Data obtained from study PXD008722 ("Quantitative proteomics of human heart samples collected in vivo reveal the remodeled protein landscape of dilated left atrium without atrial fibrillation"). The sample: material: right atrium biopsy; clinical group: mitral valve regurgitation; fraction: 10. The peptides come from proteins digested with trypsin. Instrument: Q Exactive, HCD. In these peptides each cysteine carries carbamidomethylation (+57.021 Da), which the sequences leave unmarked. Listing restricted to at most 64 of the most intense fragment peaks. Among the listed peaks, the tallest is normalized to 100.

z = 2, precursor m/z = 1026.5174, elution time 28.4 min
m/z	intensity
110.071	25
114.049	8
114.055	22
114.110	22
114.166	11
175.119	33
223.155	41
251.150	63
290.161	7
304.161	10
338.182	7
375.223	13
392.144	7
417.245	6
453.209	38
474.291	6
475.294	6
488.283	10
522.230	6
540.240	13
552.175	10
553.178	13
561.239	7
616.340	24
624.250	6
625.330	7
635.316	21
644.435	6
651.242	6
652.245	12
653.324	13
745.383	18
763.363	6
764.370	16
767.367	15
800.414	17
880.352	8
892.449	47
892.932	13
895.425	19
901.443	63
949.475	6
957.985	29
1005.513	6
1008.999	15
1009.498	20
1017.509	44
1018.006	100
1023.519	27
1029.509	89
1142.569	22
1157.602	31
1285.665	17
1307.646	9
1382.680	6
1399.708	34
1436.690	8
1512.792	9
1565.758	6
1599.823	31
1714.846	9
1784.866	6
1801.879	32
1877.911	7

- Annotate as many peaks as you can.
  * 110.071 = H immonium
* 175.119 = y1
* 223.155 = a2
* 251.150 = b2
* 304.161 = y2
* 338.182 = b3
* 417.245 = y3
* 453.209 = b4
* 488.283 = y4
* 522.230 = b5-18
* 540.240 = b5
* 616.340 = y5
* 625.330 = a6
* 635.316 = b6-18
* 653.324 = b6
* 745.383 = y6
* 767.367 = b7
* 800.414 = y13^2+
* 892.449 = y7
* 892.932 = y15-17^2+
* 895.425 = b8
* 901.443 = y15^2+
* 949.475 = y16-17^2+
* 957.985 = y16^2+
* 1005.513 = b9-18
* 1017.509 = prec-18^2+
* 1018.006 = prec-17^2+
* 1023.519 = b9
* 1029.509 = y8
* 1142.569 = b10-18
* 1157.602 = y9
* 1285.665 = y10
* 1307.646 = b11
* 1382.680 = y11-17
* 1399.708 = y11
* 1436.690 = b12
* 1512.792 = y12
* 1599.823 = y13
* 1714.846 = y14
* 1784.866 = y15-17
* 1801.879 = y15
* 1877.911 = b16

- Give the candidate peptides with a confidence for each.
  {"HLSDSINQKHFEQAIER": "99%"}